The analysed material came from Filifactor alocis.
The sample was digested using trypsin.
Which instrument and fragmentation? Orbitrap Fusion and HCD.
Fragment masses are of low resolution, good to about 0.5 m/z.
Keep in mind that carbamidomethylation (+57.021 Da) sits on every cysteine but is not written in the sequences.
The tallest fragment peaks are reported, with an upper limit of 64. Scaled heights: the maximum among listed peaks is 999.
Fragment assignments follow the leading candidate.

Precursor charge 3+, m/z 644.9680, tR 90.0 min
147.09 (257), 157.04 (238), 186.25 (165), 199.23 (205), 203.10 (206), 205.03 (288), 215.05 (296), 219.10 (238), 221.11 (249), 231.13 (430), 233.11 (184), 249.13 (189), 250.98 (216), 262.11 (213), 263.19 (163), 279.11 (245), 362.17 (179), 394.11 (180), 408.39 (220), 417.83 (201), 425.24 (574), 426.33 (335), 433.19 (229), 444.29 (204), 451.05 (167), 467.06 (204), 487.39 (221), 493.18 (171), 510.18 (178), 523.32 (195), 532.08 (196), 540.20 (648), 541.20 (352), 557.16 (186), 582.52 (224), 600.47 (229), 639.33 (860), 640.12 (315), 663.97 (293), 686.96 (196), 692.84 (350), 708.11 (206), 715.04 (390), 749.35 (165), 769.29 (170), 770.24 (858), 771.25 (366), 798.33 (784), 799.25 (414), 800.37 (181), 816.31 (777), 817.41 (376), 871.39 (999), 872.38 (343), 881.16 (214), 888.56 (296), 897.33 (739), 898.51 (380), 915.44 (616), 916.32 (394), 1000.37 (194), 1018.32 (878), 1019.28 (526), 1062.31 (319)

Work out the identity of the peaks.
y(7) 871.39; y(8) 1018.32; y(5) 639.33; y(6) 770.24; b(7)-H2O 798.33; b(7) 816.31; y(4) 540.20; b(8) 915.44; y(3) 425.24; y(8) 13C 1019.28; b(7)-H2O 13C 799.25; b(8) 13C 916.32; b(7) 13C 817.41; y(6) 13C 771.25; y(7) 13C 872.38; b(9) 1062.31; y(1) 147.09; b(2) 219.10; b(10)²⁺ 582.52; y(2) 262.11; b(9)²⁺ 532.08; y(8)²⁺ 510.18

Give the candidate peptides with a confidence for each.
AFMHLDTVFTMVDYDK
Posterior probability: 0.99
Could also be: n/a

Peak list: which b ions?
b2, b7, b8, b9 and b10.

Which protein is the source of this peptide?
Arginine deiminase (arcA, D6GTZ4), residues 270 to 285.

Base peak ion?
mz=871.39; ion=y(7); description=the last 7 residues (TMVDYDK), charge 1+